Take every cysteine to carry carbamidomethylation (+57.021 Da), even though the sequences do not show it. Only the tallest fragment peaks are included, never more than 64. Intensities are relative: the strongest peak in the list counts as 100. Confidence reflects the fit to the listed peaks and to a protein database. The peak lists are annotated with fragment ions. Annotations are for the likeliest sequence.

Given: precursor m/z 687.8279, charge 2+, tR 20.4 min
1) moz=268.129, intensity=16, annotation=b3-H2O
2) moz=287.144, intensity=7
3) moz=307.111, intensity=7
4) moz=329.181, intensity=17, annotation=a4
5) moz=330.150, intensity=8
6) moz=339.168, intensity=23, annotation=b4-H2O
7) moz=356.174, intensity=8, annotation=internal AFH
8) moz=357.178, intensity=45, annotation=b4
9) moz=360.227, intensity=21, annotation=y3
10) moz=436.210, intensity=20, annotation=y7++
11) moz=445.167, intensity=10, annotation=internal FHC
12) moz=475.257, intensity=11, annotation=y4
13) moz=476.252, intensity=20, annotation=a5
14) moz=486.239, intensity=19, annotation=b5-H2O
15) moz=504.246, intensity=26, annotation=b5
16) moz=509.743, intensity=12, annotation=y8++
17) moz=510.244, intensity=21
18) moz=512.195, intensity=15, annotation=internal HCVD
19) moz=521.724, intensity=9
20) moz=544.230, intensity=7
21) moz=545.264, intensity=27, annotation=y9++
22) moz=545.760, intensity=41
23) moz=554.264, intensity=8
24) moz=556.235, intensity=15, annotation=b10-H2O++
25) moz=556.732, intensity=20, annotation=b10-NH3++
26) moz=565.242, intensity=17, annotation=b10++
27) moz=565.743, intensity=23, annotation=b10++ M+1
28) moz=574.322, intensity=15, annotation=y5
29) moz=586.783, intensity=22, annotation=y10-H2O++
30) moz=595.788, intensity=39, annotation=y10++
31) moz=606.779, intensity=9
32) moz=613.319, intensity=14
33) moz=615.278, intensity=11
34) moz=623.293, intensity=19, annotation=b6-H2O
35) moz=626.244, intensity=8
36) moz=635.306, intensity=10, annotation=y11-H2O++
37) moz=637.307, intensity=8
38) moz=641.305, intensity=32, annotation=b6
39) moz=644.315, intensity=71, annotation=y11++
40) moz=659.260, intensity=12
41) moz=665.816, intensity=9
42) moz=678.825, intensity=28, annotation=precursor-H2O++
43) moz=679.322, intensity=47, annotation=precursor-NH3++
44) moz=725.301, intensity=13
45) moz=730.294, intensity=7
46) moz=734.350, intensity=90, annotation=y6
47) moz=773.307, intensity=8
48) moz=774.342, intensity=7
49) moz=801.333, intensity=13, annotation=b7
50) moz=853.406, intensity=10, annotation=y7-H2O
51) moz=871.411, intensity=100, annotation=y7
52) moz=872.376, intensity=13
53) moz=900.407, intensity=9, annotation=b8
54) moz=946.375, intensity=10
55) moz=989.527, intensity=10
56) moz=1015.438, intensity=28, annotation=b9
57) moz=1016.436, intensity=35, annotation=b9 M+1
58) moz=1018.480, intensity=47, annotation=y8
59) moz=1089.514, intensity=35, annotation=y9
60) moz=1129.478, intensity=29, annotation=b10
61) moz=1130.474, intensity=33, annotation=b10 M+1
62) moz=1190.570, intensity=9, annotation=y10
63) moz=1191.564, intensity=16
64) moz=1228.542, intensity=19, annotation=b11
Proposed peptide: SPTAFHCVDNVK (confidence 99%)
PTMs: only the fixed ones | Matched intensity: 81% | Bonds covered: 11 of 11 | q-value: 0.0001

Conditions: The sample was obtained from Adineta vaga. Experimental condition: material: whole animal soluble protein extract. For digestion, trypsin was used. Measurements were performed with timsTOF Pro as the instrument.